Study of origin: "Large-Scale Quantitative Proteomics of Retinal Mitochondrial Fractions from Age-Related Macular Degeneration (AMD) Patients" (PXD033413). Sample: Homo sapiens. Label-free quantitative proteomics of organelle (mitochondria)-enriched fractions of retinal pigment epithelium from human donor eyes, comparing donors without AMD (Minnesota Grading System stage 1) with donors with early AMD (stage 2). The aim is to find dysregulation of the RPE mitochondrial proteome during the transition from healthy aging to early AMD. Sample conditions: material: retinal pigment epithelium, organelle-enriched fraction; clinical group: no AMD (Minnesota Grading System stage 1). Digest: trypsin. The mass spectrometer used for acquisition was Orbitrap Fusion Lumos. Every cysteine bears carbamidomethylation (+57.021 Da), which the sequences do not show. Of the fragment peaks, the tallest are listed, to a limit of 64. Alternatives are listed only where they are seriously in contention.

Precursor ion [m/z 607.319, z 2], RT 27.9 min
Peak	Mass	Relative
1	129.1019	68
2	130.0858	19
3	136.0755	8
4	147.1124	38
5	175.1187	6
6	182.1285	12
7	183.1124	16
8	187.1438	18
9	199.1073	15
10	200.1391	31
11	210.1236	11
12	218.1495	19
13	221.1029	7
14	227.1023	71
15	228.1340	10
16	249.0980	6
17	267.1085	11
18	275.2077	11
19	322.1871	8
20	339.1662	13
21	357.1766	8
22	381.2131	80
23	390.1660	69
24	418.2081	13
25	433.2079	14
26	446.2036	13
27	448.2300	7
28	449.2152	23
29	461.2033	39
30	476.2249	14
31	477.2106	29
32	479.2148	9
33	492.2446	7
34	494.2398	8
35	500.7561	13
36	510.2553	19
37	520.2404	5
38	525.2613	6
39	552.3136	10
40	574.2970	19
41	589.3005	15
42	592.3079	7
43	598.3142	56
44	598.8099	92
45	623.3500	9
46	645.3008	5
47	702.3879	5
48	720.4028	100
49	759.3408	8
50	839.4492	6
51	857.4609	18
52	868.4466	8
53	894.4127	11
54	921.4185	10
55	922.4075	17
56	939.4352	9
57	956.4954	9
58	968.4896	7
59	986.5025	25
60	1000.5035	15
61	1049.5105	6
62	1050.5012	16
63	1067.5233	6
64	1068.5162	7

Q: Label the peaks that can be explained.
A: [(147.1124, "y1 +K"), (275.2077, "y2 +K"), (552.3136, "y5 +GGY"), (623.3500, "y6 +A"), (720.4028, "y7 +P"), (857.4609, "y8 +H"), (986.5025, "y9 +E"), (228.1340, "b2 +QV"), (357.1766, "b3 +E"), (494.2398, "b4 +H"), (939.4352, "b9"), (1067.5233, "b10 +K"), (129.1019, "y1-18"), (130.0858, "y1-17"), (968.4896, "y9-18"), (210.1236, "b2-18"), (339.1662, "b3-18"), (476.2249, "b4-18"), (477.2106, "b4-17"), (645.3008, "b6-17"), (759.3408, "b8-17"), (921.4185, "b9-18"), (922.4075, "b9-17"), (1049.5105, "b10-18"), (1050.5012, "b10-17"), (525.2613, "b10-18^2+"), (200.1391, "a2"), (598.3142, "prec-18^2+"), (598.8099, "prec-17^2+"), (249.0980, "internal EH-18"), (267.1085, "internal EH"), (446.2036, "internal PAGGY"), (574.2970, "internal PAGGYK"), (136.0755, "immonium Y")]

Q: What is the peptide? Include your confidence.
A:
* QVEHPAGGYKK, probability 0.99

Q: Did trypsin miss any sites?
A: The enzyme failed to cut after K10, giving a count of 1.